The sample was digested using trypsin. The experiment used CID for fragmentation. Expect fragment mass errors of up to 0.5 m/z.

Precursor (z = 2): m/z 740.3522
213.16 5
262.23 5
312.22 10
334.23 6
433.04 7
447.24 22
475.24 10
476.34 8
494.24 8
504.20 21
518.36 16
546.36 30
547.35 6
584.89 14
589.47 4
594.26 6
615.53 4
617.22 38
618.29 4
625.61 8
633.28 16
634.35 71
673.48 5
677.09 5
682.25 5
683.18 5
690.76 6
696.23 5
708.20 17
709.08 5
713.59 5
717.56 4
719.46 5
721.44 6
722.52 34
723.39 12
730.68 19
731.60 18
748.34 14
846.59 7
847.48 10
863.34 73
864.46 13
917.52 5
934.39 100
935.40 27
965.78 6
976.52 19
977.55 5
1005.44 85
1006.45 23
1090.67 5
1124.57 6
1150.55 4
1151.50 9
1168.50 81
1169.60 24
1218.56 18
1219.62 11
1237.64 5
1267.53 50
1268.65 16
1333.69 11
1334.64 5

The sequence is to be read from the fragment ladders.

The 2+ precursor ion, m/z 740.3522, has neutral mass 1478.690 Da.

y ladder, read from the C-terminal end, beginning with water plus a proton (19.018):
y2 262.23: +243.21 = a gap that could be D + K/Q, or E + N, or G + W, or R + S
y4 504.20: +241.97 = a gap that could be E + L/I, or K/Q + N
y5 633.28: +129.08 = E
y6 748.34: +115.06 = D
y7 863.34: +115.00 = D
y8 934.39: +71.05 = A
y9 1005.44: +71.05 = A
y10 1168.50: +163.06 = Y
y11 1267.53: +99.03 = V
How far from the last y ion to MH+? 212.17 = a gap that could be D + P, or L/I + V

Here is the b series, read from the N-terminus and starting from a proton (1.007):
b2 213.16: +212.15 = a gap that could be D + P, or L/I + V
b3 312.22: +99.06 = V
b4 475.24: +163.02 = Y
b5 546.36: +71.12 = A
b6 617.22: +70.86 = A
b8 847.48: +230.26 = a gap that could be D + D, or E + T, or M + V
b9 976.52: +129.04 = E
b11 1218.56: +242.04 = a gap that could be E + L/I, or K/Q + N
b12 1333.69: +115.13 = D
Subtracting water and the last b ion from MH+: 128.00 = K/Q

The steps fix [212.15 Da]VYAADDE[242.04 Da]D(K/Q), where a mass stands for residues that they leave open.

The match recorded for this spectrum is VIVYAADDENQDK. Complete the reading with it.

Gap 212.15 -> VI (212.152)
Gap 242.04 -> NQ (242.102)
Calculated mass 1478.689 Da; observed 1478.690 Da.

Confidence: 0.99
Peaks accounted for: 213.16 = b2, 262.23 = y2, 312.22 = b3, 447.24 = a4, 475.24 = b4, 494.24 = y9-18^2+, 504.20 = y4, 518.36 = a5, 546.36 = b5, 547.35 = b5 isotope, 584.89 = y10^2+, 589.47 = a6, 617.22 = b6, 618.29 = b6 isotope, 633.28 = y5, 634.35 = y11^2+, 690.76 = y12^2+, 748.34 = y6, 847.48 = b8, 863.34 = y7, 864.46 = y7 isotope, 934.39 = y8, 935.40 = y8 isotope, 976.52 = b9, 977.55 = b9 isotope, 1005.44 = y9, 1006.45 = y9 isotope, 1150.55 = y10-18, 1151.50 = y10-17, 1168.50 = y10, 1169.60 = y10 isotope, 1218.56 = b11, 1219.62 = b11 isotope, 1267.53 = y11, 1268.65 = y11 isotope, 1333.69 = b12, 1334.64 = b12 isotope